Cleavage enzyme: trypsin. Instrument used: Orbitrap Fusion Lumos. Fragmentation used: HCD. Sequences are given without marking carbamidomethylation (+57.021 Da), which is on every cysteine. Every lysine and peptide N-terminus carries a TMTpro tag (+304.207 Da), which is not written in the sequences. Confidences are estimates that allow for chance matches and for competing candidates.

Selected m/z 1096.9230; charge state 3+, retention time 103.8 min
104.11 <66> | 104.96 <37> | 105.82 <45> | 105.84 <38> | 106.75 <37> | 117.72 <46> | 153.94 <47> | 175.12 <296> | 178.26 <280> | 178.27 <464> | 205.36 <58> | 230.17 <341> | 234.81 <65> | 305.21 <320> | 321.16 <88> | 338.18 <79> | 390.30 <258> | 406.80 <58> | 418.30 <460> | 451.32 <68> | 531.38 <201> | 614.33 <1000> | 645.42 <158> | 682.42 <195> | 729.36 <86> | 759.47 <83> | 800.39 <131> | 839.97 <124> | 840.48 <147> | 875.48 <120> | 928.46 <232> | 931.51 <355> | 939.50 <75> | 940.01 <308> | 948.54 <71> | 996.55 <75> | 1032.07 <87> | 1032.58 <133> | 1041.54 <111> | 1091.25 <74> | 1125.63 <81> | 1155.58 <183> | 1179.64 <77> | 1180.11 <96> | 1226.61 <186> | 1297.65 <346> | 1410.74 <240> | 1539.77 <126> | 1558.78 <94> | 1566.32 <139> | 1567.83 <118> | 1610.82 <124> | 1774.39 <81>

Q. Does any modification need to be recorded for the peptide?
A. No modification to report.

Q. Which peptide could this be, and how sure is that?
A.
1) LLNNGDKWEAEIAANIQADYLYR - almost certain

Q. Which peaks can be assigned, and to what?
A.
m/z 175.12: y1
m/z 305.21: intact tag
m/z 321.16: y2-17
m/z 338.18: y2
m/z 390.30: a1
m/z 418.30: b1
m/z 531.38: b2
m/z 614.33: y4
m/z 645.42: b3
m/z 682.42: b7^2
m/z 729.36: y5
m/z 759.47: b4
m/z 800.39: y6
m/z 839.97: b9^2
m/z 840.48: b9^2+i
m/z 928.46: y7
m/z 931.51: b6
m/z 940.01: b11^2
m/z 996.55: b12^2
m/z 1032.07: b13^2
m/z 1032.58: b13^2+i
m/z 1041.54: y8
m/z 1091.25: parent-17^3
m/z 1155.58: y9
m/z 1226.61: y10
m/z 1297.65: y11
m/z 1410.74: y12
m/z 1539.77: y13
m/z 1610.82: y14

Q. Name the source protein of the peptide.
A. NADH dehydrogenase [ubiquinone] iron-sulfur protein 8, mitochondrial (Ndufs8, Q8K3J1), residues 190 to 212.

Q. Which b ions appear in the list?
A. b1, b2, b3, b4, b6, b7, b9, b11, b12 and b13.

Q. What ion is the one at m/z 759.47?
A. m/z 759.47 is labelled b4, which refers to the first 4 residues (LLNN), charge 1+.